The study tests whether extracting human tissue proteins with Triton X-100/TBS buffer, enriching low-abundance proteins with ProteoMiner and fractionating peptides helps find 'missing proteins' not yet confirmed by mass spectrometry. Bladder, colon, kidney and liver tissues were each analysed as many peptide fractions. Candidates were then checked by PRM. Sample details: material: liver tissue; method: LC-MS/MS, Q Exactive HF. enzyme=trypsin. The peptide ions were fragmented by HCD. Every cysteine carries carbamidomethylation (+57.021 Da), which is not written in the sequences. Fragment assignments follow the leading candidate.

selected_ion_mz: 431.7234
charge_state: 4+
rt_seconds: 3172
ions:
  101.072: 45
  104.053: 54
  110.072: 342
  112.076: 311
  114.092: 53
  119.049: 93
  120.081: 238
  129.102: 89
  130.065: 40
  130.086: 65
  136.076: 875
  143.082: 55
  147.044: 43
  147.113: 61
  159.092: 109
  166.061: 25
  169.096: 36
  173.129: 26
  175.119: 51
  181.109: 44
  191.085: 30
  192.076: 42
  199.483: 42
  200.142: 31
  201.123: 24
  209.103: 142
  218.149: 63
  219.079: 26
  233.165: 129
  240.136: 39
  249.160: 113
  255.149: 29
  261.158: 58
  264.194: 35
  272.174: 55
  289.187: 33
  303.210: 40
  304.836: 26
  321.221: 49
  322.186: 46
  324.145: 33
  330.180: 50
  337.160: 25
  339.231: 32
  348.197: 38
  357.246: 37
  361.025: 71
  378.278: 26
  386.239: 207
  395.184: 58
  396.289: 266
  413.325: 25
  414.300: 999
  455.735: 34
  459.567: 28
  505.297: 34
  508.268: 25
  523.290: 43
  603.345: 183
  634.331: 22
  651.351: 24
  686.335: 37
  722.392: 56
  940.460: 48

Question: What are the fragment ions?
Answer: 101.07 -> imm Q, 104.05 -> imm M, 110.07 -> imm H, 129.10 -> y1-H2O, 130.09 -> y1-NH3, 136.08 -> imm Y, 147.11 -> y1, 159.09 -> imm W, 201.12 -> y2-NH3, 218.15 -> y2, 240.14 -> int. PAA, 249.16 -> a2, 289.19 -> y3, 322.19 -> int. LAH, 330.18 -> b3-H2O, 337.16 -> int. AQH, 348.20 -> b3, 386.24 -> y4, 395.18 -> int. AHW, 459.57 -> y12+++, 508.27 -> int. LAHW, 523.29 -> y5, 634.33 -> y6-NH3, 651.35 -> y6, 722.39 -> y7, 940.46 -> y9

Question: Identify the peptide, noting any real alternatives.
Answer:
1) YLAHWLSMAQHPAAK - very high

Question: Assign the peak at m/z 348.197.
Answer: m/z 348.197 is assigned as b3, that is, the first 3 residues (YLA), charge 1+.